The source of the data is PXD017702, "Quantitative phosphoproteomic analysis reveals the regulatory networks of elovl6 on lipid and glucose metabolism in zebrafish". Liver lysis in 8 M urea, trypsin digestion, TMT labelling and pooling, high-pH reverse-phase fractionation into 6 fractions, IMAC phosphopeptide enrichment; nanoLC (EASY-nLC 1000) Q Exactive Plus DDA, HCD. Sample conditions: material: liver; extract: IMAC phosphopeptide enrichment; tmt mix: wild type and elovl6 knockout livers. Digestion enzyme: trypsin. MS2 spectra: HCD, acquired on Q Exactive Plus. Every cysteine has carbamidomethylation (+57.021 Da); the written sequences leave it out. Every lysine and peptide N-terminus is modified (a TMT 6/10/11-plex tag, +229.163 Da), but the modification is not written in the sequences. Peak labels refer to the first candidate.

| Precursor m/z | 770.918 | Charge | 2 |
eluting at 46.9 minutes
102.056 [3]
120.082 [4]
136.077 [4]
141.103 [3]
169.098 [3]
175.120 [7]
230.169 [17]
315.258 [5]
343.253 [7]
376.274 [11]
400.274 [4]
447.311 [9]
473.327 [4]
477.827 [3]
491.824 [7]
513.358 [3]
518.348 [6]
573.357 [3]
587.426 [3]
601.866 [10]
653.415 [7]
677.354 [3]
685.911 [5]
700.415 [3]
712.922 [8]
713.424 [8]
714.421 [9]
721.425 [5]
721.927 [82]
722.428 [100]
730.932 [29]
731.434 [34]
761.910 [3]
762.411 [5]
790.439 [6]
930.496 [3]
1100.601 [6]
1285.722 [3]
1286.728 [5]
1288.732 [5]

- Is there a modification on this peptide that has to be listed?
  Yes, as follows: phosphorylation on T5.

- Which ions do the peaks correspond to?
  175.120 -> y1 +R, 677.354 -> y6, 790.439 -> y7 +L, 343.253 -> b1 +L, 400.274 -> b2 +G, 513.358 -> b3 +L, 930.496 -> y9-H3PO4, 1100.601 -> y11-H3PO4, 653.415 -> b5-H3PO4, 315.258 -> a1, 721.927 -> precursor-H3PO4^2, 761.910 -> precursor-H2O^2, 230.169 -> whole tag, 722.428 -> precursor-H3PO4^2 13C, 762.411 -> precursor-H2O^2 13C

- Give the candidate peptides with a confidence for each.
  LGLGT[Phospho]LSNSLTR
Est. probability: 98%